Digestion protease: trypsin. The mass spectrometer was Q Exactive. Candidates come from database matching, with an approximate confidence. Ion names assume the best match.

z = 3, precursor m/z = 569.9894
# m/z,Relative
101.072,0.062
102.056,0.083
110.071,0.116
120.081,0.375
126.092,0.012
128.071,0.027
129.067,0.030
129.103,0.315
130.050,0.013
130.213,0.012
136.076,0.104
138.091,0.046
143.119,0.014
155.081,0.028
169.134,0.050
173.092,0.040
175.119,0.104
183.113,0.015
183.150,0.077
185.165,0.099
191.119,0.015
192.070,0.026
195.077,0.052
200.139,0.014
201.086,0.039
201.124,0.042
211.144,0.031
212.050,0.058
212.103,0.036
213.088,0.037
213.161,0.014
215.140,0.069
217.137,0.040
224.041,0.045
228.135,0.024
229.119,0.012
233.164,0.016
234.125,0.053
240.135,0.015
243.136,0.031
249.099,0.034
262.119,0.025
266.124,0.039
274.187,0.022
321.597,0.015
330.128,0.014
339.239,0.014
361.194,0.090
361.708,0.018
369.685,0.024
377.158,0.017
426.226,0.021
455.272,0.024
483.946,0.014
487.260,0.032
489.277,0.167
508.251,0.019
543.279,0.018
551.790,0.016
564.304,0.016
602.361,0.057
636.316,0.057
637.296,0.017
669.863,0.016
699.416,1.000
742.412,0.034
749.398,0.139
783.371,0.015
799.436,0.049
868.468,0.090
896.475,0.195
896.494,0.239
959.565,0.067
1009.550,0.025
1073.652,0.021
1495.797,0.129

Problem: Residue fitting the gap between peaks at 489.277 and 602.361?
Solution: A gap of 113.084 fits leucine or isoleucine (L/I), residue mass 113.084.

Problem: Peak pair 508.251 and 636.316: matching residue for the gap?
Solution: The interval measures 128.065 and matches glutamine (Q), residue mass 128.059.

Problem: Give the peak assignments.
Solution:
101.072 → immonium Q
102.056 → immonium E
110.071 → immonium H
120.081 → immonium F
175.119 → y1
183.150 → IP-CO internal
211.144 → IP internal
215.140 → a2
243.136 → b2
266.124 → QH internal
339.239 → PLK internal
489.277 → y4
508.251 → b4
564.304 → precursor-NH3 3+
602.361 → y5
636.316 → b5
699.416 → y6
749.398 → b6
868.468 → a7
896.475 → b7
959.565 → y8
1009.550 → b8

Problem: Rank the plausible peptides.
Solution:
* LEQHQLFIPLKGER, 99%